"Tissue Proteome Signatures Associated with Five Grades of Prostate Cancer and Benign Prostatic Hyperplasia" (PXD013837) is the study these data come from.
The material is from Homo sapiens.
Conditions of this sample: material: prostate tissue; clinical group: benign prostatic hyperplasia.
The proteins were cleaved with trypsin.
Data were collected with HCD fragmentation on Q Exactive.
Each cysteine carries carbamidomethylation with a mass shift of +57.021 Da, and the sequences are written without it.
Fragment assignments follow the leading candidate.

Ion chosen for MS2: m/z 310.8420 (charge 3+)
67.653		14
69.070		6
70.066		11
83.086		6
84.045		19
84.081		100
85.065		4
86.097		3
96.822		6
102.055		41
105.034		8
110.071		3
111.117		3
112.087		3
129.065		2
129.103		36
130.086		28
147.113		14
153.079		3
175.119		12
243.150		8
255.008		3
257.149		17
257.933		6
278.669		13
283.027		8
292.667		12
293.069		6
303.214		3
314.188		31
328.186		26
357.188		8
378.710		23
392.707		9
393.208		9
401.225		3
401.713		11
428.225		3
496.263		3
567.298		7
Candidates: no reliable match
Neutral mass: 929.504 Da